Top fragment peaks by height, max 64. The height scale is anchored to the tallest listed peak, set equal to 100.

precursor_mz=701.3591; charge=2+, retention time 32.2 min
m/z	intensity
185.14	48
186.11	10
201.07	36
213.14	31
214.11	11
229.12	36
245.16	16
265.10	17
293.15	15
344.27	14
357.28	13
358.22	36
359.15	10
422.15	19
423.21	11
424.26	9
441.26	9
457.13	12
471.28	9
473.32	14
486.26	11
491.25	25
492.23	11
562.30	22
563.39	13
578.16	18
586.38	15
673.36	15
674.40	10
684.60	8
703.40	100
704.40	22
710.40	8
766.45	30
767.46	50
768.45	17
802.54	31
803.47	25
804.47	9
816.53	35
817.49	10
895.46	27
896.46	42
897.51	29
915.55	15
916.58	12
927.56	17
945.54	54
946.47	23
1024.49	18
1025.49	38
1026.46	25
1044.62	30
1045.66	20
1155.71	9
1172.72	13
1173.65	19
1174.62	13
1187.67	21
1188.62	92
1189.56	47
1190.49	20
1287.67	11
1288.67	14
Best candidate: IDEVELPDGSLSK
How sure: very strong
Lower-ranked matches: nothing close
PTMs: none; Error: +0.1 ppm; Explained intensity: 37%; Bonds covered: 7 of 12; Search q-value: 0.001; Measured neutral mass: 1400.704 Da
Peak assignments:
201.07  a2
229.12  b2
358.22  b3
359.15  b3+i
457.13  b4
473.32  y5-H2O or y9²⁺
491.25  y5
492.23  y5+i
586.38  b5
703.40  y7
704.40  y7+i
816.53  y8
817.49  y8+i
927.56  y9-H2O
945.54  y9
946.47  y9+i
1044.62  y10
1045.66  y10+i
1173.65  y11
1174.62  y11+i
1288.67  y12

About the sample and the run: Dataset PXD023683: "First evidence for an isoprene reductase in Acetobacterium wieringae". The sample: organism: enrichment culture (Acetobacterium wieringae and Comamonas sp.); material: cells; medium: H2/bicarbonate minimal medium; treatment: no isoprene; time: 10 days. Enzymatic digestion was performed using trypsin. Precursors were fragmented using HCD; instrument: Orbitrap Fusion Lumos. Expect fragment mass errors of up to 0.5 m/z.